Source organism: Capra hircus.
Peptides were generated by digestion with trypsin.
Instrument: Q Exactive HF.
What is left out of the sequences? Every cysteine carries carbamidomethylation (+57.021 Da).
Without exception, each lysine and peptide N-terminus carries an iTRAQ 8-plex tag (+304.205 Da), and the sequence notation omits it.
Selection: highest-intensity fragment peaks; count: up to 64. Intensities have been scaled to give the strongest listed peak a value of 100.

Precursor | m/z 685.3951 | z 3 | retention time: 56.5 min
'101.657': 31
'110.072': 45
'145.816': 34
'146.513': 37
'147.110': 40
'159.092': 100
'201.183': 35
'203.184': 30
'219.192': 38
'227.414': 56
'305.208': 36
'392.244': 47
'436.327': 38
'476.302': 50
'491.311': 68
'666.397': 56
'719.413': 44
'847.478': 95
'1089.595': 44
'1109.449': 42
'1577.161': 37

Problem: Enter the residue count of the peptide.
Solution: Peptide length = 12 residues.

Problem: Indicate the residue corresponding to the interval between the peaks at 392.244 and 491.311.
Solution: The spacing of 99.067 matches valine (V), whose residue mass is 99.068.

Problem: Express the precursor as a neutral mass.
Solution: M = (m/z − 1.00728) × 3 = 2053.163 Da.

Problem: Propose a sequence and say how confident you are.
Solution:
  SVLDQLEWITNK (very strong)

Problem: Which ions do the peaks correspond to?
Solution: immonium W at 159.092 | whole tag at 305.208 | b1 at 392.244 | b2 at 491.311 | y3 at 666.397 | b4 at 719.413 | b5 at 847.478 | b7 at 1089.595

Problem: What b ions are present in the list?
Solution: b1, b2, b4, b5 and b7.

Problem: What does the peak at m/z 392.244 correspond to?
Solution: The signal at m/z 392.244 is annotated b1: the first residue (S), charge 1+.